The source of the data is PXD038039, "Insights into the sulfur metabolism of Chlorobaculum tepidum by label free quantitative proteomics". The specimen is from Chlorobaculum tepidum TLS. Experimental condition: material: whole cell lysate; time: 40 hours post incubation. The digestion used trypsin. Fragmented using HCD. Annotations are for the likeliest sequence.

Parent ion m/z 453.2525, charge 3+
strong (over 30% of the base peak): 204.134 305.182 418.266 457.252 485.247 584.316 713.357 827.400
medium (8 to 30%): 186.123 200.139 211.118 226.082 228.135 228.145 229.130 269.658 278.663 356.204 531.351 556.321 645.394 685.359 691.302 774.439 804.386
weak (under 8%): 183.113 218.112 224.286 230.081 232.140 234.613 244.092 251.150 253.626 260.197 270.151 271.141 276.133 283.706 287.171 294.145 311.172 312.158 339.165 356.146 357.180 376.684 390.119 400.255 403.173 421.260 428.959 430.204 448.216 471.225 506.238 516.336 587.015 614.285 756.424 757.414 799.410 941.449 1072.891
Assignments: 204.13 y2; 305.18 y3; 418.27 y4; 531.35 y5; 645.39 y6; 774.44 y7; 228.15 b2; 356.20 b3; 485.25 b4; 584.32 b5; 713.36 b6; 357.18 b6++; 827.40 b7; 186.12 y2-H2O; 287.17 y3-H2O; 400.26 y4-H2O; 756.42 y7-H2O; 757.41 y7-NH3; 211.12 b2-NH3; 234.61 b4-NH3++; 457.25 a4; 556.32 a5; 685.36 a6; 799.41 a7; 200.14 int NI-CO; 226.08 int EN-H2O; 228.14 int NI; 244.09 int EN
Candidate peptides: {"ARQEVENILTGK": "99%"}
Intensity explained: 73%
Observed mass: 1356.736 Da